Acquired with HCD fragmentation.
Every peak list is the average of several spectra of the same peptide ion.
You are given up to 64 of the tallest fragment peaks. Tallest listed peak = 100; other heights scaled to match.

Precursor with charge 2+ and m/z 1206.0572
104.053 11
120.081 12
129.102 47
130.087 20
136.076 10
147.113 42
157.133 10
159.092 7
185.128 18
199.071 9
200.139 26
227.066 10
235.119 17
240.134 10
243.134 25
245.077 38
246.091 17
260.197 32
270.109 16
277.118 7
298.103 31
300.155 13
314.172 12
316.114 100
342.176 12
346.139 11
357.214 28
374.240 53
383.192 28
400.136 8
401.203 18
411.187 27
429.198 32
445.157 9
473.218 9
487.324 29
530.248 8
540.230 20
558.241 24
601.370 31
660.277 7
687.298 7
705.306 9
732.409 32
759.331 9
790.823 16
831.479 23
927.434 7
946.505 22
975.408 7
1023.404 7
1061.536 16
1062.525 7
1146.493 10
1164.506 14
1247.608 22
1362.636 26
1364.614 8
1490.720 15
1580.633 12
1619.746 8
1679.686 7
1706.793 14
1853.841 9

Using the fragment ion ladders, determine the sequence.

At charge 2+, a precursor m/z of 1206.0572 gives a neutral mass of 2410.100 Da.

y ladder, starting at 19.018 for water plus a proton, read from the C-terminus:
y1 147.113: +128.095 = K
y2 260.197: +113.084 = L/I
y3 374.240: +114.043 = N
y4 487.324: +113.084 = L/I
y5 601.370: +114.046 = N
y6 732.409: +131.039 = M
y7 831.479: +99.070 = V
y8 946.505: +115.026 = D
y9 1061.536: +115.031 = D
y10 1247.608: +186.072 = W
y11 1362.636: +115.028 = D
y12 1490.720: +128.084 = K
y13 1619.746: +129.026 = E
y14 1706.793: +87.047 = S
Last y ion to whole peptide (MH+): 704.31 = an open gap

The b-ion series, read from the N-terminus, with a start of 1.007 (one proton):
b2 245.077: +244.070 = possibly D + E, or M(+15.99) + P (order not shown)
b3 316.114: +71.037 = A
b4 429.198: +113.084 = L/I
b5 558.241: +129.043 = E
b6 705.306: +147.065 = F
b? 1164.506: +459.200 = an open gap
b? 1580.633: +416.127 = an open gap
b? 1679.686: +99.053 = V

Result: [244.070 Da]ALEFSEKDWDDVMNLNLK, incomplete where a mass is shown. L = Leu or Ile.

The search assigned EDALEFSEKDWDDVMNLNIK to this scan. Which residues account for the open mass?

ED accounts for the 244.070 gap (calc. 244.070).
The whole peptide comes to 2410.100 Da, against 2410.100 measured.

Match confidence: confident
What each peak is: 147.113 (y1), 260.197 (y2), 374.240 (y3), 487.324 (y4), 601.370 (y5), 732.409 (y6), 831.479 (y7), 946.505 (y8), 1061.536 (y9), 1247.608 (y10), 1362.636 (y11), 1490.720 (y12), 1619.746 (y13), 1706.793 (y14), 927.434 (y15²⁺), 245.077 (b2), 316.114 (b3), 429.198 (b4), 558.241 (b5), 705.306 (b6), 1164.506 (b10), 1580.633 (b13), 790.823 (b13²⁺), 1679.686 (b14), 129.102 (y1-H2O), 130.087 (y1-NH3), 357.214 (y3-NH3), 227.066 (b2-H2O), 298.103 (b3-H2O), 411.187 (b4-H2O), 540.230 (b5-H2O), 687.298 (b6-H2O), 1146.493 (b10-H2O), 401.203 (a4), 530.248 (a5), 157.133 (internal AL-CO), 185.128 (internal AL), 243.134 (internal LE), 246.091 (internal MN), 277.118 (internal EF), 300.155 (internal DAL), 314.172 (internal ALE), 342.176 (internal NLN), 346.139 (internal DVM), 473.218 (internal MNLN), 104.053 (imm(M)), 120.081 (imm(F)), 159.092 (imm(W)), 1062.525 (y9 M+1)